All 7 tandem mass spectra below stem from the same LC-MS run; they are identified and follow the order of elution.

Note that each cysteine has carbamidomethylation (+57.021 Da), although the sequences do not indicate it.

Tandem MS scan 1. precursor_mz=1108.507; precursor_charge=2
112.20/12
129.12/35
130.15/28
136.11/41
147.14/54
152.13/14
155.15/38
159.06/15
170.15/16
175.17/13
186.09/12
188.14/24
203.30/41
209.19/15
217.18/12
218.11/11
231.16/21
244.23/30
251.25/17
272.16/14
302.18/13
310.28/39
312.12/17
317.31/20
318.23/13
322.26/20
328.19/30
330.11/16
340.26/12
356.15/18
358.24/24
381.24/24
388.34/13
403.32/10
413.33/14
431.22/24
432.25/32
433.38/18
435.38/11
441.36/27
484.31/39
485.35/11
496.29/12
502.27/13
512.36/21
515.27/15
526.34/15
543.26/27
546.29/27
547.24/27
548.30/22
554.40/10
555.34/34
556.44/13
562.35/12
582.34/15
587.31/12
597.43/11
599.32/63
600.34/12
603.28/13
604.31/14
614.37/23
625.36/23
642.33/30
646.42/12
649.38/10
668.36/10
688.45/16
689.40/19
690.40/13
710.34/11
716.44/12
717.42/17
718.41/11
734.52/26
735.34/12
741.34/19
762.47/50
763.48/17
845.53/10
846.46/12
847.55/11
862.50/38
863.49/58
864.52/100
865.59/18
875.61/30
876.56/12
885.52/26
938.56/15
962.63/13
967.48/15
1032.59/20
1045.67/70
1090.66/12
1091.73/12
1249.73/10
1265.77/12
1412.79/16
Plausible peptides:
1) VMTDNGWFAARPSGTEDAYK	99%
Share of listed intensity explained: 20%
Assigned peaks: 147.14 -> y1; 136.11 -> immonium Y; 203.30 -> a2; 310.28 -> y2; 129.12 -> y1-H2O; 543.26 -> b5-H2O; 885.52 -> y16++; 381.24 -> y3; 625.36 -> y5; 231.16 -> b2; 1412.79 -> y13; 159.06 -> immonium W; 967.48 -> y9; 1265.77 -> y12; 562.35 -> y10++; 496.29 -> y4; 1249.73 -> b11

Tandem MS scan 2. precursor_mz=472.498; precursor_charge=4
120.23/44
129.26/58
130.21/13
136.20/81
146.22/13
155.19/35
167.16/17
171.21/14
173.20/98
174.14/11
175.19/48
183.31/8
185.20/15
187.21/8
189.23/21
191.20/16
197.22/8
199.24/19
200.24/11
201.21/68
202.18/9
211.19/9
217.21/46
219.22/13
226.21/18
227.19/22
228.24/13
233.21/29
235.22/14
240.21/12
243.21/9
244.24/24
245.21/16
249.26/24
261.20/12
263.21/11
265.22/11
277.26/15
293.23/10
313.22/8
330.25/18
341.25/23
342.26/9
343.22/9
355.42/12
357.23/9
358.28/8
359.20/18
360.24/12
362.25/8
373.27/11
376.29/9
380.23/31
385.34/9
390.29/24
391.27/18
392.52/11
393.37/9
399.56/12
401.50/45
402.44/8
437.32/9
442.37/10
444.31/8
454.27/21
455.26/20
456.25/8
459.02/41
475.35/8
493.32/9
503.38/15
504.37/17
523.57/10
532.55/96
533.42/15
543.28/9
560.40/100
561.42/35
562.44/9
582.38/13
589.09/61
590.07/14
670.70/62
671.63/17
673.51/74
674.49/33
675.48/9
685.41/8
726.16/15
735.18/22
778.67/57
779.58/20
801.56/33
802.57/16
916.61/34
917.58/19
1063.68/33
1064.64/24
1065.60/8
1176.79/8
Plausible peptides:
1) AEMSEYLFDKLGLSKR	99%
Share of listed intensity explained: 53%
Assigned peaks: 560.40 -> y5; 173.20 -> a2; 532.55 -> y9++; 136.20 -> immonium Y; 673.51 -> y6; 201.21 -> b2; 670.70 -> y11++; 589.09 -> y10++; 778.67 -> y13++; 175.19 -> y1; 401.50 -> y7++; 120.23 -> immonium F; 459.02 -> y8++; 561.42 -> y5 isotope; 916.61 -> y8; 1063.68 -> y9; 801.56 -> y7; 674.49 -> y6 isotope; 390.29 -> y3; 1064.64 -> y9 isotope; 735.18 -> y12++; 917.58 -> y8 isotope; 802.57 -> y7 isotope; 503.38 -> y4; 373.27 -> y3-NH3; 1176.79 -> y10; 183.31 -> b2-H2O

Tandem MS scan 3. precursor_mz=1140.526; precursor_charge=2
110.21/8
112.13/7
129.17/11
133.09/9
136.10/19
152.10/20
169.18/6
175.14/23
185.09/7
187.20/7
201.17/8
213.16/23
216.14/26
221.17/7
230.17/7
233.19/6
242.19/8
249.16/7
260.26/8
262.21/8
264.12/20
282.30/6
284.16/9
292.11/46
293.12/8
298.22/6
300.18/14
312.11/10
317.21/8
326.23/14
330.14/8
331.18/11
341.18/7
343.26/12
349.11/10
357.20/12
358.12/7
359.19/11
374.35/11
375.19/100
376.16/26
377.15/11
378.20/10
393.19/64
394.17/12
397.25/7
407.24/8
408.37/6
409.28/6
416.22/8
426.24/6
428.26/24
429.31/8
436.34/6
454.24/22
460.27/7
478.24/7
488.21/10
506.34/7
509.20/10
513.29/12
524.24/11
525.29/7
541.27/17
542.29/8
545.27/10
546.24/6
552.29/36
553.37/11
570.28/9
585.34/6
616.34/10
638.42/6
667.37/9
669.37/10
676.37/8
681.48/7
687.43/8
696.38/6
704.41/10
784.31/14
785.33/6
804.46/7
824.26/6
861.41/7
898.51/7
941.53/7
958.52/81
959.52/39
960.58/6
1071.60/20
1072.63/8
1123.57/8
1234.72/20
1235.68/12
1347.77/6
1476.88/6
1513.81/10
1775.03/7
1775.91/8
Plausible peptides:
1) CMTIPSDQLYLPGHDYVDR	99%
Share of listed intensity explained: 49%
Assigned peaks: 375.19 -> b3-H2O; 958.52 -> y8; 393.19 -> b3; 292.11 -> b2; 959.52 -> y8 isotope; 552.29 -> y4; 376.16 -> b3-H2O isotope; 175.14 -> y1; 1234.72 -> y10; 1071.60 -> y9; 264.12 -> a2; 136.10 -> immonium Y; 1235.68 -> y10 isotope; 394.17 -> b3 isotope; 553.37 -> y4 isotope; 488.21 -> b4-H2O; 133.09 -> a1; 667.37 -> y5; 1775.91 -> y15 isotope; 110.21 -> immonium H; 1072.63 -> y9 isotope; 506.34 -> b4; 478.24 -> a4; 804.46 -> y6; 1775.03 -> y15; 941.53 -> y8-NH3; 861.41 -> y7; 585.34 -> b5-H2O; 1476.88 -> b13; 1347.77 -> y11

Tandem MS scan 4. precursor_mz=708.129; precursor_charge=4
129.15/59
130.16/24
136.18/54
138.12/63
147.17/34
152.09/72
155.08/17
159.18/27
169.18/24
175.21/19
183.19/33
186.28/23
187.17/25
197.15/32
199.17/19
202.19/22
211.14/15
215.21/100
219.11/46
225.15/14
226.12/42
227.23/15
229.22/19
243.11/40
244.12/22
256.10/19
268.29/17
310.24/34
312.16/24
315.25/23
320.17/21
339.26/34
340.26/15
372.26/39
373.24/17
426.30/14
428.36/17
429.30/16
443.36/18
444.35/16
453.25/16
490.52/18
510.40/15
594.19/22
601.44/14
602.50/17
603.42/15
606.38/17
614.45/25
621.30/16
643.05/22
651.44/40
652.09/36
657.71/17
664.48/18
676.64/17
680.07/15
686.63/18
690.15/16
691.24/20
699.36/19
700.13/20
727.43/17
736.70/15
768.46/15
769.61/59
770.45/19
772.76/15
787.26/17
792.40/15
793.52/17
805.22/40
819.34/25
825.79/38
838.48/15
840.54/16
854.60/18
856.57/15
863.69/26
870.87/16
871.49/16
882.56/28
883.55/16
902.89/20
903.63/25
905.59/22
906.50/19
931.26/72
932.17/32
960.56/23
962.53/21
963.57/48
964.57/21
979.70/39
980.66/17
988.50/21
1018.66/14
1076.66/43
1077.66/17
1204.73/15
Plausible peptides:
1) ELIDAGKELPQYIKDHPIYYAGPAK	99%
Share of listed intensity explained: 31%
Assigned peaks: 215.21 -> a2; 931.26 -> y16++; 769.61 -> y7; 129.15 -> y1-H2O; 136.18 -> immonium Y; 243.11 -> b2; 372.26 -> y4; 979.70 -> y9; 825.79 -> y22+++; 147.17 -> y1; 882.56 -> y8 or y15++; 315.25 -> y3; 962.53 -> y9-NH3; 770.45 -> y7 isotope; 490.52 -> y9++; 443.36 -> y5; 727.43 -> b7; 606.38 -> y6; 980.66 -> y9 isotope; 453.25 -> b4-H2O; 838.48 -> b8-H2O; 856.57 -> b8; 225.15 -> b2-H2O; 426.30 -> y5-NH3

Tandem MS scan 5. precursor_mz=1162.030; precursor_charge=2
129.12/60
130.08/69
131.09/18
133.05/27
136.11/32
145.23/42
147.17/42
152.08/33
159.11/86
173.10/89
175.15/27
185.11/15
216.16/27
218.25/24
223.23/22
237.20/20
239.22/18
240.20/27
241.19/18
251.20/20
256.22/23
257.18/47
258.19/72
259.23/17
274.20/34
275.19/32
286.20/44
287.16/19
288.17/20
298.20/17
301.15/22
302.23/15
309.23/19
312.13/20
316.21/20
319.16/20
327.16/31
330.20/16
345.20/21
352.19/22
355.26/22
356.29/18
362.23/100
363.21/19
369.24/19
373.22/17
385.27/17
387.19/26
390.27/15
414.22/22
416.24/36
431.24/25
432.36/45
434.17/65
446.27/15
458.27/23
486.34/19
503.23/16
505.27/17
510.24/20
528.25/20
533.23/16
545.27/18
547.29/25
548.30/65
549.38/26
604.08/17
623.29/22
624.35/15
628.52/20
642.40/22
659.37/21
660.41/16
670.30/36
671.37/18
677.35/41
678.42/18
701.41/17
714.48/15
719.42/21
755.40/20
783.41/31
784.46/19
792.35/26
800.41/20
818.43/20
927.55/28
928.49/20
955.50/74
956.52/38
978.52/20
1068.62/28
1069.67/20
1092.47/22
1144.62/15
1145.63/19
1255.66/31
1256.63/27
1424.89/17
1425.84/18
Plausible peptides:
1) TAICGTDVHIYNWDEWSQK	99%
Share of listed intensity explained: 47%
Assigned peaks: 362.23 -> y3; 173.10 -> b2; 159.11 -> immonium W; 955.50 -> b9; 258.19 -> a3; 130.08 -> y1-NH3; 548.30 -> y4; 129.12 -> y1-H2O; 257.18 -> y2-H2O; 286.20 -> b3; 147.17 -> y1; 145.23 -> a2; 677.35 -> y5; 956.52 -> b9 isotope; 136.11 -> immonium Y; 1255.66 -> y9; 1068.62 -> b10; 1256.63 -> y9 isotope; 792.35 -> y6; 549.38 -> y4 isotope; 1092.47 -> y8; 659.37 -> y5-H2O; 345.20 -> y3-NH3; 719.42 -> b7; 1069.67 -> b10 isotope; 628.52 -> y9++; 818.43 -> b8; 978.52 -> y7; 800.41 -> b8-H2O; 363.21 -> y3 isotope; 678.42 -> y5 isotope; 701.41 -> b7-H2O; 503.23 -> b5; 446.27 -> b4

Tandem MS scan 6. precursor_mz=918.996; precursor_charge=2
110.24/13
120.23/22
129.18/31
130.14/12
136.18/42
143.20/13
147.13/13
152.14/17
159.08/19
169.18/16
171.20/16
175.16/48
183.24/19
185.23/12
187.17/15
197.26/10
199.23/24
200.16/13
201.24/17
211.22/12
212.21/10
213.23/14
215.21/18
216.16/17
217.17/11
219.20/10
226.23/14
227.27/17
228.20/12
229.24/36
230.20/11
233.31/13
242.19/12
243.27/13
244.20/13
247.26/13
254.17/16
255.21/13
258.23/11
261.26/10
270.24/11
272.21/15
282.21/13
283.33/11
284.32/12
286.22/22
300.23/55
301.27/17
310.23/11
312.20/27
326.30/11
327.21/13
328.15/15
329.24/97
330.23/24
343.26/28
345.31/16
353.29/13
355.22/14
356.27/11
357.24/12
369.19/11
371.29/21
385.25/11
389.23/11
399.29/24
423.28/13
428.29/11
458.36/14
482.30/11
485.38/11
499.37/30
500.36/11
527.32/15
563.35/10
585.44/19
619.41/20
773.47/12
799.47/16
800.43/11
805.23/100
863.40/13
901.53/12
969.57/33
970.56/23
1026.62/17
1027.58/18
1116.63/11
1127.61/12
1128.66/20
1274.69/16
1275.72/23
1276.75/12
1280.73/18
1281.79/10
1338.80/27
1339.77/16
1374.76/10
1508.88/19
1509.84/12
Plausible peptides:
1) LDNRPLAQLLQMDGPR	90%
Share of listed intensity explained: 31%
Assigned peaks: 805.23 -> y14++; 329.24 -> y3; 175.16 -> y1; 229.24 -> b2; 499.37 -> b4; 343.26 -> b3; 1338.80 -> y12; 312.20 -> y3-NH3; 1128.66 -> y10; 1508.88 -> b13; 201.24 -> a2; 1339.77 -> y12 isotope; 799.47 -> y7-NH3; 272.21 -> y2; 1509.84 -> b13 isotope; 211.22 -> b2-H2O; 500.36 -> b4 isotope; 326.30 -> b3-NH3; 482.30 -> b4-NH3; 1116.63 -> b10-H2O

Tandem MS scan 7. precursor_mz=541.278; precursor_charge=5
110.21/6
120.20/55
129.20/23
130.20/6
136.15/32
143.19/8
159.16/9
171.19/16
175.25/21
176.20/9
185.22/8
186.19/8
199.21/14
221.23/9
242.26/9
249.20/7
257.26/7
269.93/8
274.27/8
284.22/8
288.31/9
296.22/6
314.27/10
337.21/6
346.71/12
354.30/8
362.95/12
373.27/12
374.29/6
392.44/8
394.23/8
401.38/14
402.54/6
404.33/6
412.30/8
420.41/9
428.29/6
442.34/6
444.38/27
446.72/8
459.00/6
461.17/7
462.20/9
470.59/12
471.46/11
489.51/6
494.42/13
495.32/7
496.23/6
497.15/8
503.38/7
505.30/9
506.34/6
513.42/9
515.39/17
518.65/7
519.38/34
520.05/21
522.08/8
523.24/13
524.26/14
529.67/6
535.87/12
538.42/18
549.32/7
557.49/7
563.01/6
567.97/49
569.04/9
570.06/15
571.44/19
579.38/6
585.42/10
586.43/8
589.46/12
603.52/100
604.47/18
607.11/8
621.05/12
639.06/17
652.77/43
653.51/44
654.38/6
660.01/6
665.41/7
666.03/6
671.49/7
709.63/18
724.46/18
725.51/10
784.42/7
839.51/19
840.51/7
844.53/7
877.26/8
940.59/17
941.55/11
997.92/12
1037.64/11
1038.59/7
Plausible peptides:
1) M[+15.9949]AHQHDRLEAVIFTPTDWHLLR	99%
Share of listed intensity explained: 41%
Assigned peaks: 603.52 -> b10++; 120.20 -> immonium F; 567.97 -> b9++; 652.77 -> b11++; 519.38 -> y8++; 175.25 -> y1; 839.51 -> y6; 724.46 -> y5; 709.63 -> b12++; 538.42 -> y4; 940.59 -> y7; 570.06 -> y9++; 401.38 -> y3; 362.95 -> y5++; 1037.64 -> y8; 941.55 -> y7 isotope; 725.51 -> y5 isotope; 288.31 -> y2; 420.41 -> y6++; 159.16 -> immonium W; 269.93 -> y4++; 446.72 -> b7++; 1038.59 -> y8 isotope; 503.38 -> b8++; 110.21 -> immonium H

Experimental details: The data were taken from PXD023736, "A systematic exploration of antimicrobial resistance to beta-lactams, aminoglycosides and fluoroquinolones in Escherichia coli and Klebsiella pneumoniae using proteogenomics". Taxonomy: Escherichia coli. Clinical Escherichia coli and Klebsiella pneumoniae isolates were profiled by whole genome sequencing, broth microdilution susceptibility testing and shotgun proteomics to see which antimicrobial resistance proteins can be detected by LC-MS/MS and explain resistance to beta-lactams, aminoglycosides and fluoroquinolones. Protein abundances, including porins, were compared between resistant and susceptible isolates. Sample conditions: material: cell pellet; medium: Mueller-Hinton II broth; time: overnight culture. Enzyme used for proteolysis: trypsin. Spectra were acquired by HCD fragmentation; the instrument was Orbitrap Fusion Lumos. Fragment masses are of low resolution, good to about 0.5 m/z.